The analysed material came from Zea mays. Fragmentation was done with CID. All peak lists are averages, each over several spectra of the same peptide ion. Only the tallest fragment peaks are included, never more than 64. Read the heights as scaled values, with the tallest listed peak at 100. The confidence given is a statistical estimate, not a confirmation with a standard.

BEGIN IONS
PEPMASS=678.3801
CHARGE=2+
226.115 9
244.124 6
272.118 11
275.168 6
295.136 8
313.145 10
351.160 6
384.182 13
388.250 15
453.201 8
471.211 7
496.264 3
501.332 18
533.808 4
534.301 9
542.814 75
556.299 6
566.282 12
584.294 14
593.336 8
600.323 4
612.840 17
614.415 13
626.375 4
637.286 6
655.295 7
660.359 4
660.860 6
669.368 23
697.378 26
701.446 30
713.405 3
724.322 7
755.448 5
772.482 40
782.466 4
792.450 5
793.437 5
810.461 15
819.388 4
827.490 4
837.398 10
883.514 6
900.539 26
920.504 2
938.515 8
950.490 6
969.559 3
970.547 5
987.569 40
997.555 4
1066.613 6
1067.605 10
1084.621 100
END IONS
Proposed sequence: [+42.0106]-AGTPSQASLLLQK
Confidence: 0.99
Molecular formula: C59H102N16O20 | Monoisotopic mass: 1354.7456 Da | Cleavages seen: 10 of 12 | Residues whose order the peaks leave open: A1-G2, Q12-K13
Fragment annotation:
a(3)	244.124
b(3)	272.118
y(2)	275.168
internal-PSQ-H2O	295.136
internal-PSQ	313.145
b(4)-H2O	351.160
internal-PSQA	384.182
y(3)	388.250
internal-PSQAS	471.211
y(4)	501.332
y(10)-H2O^2+	533.808
y(10)-NH3^2+	534.301
y(10)^2+	542.814
internal-PSQASL	584.294
y(11)^2+	593.336
y(12)-H2O^2+	612.840
y(5)	614.415
b(7)-H2O	637.286
b(7)	655.295
prec-H2O^2+	669.368
y(6)	701.446
b(8)-H2O	724.322
y(7)-NH3	755.448
y(7)	772.482
b(9)-H2O	837.398
y(8)-NH3	883.514
y(8)	900.539
y(9)-H2O	969.559
y(9)-NH3	970.547
y(9)	987.569
y(10)-H2O	1066.613
y(10)	1084.621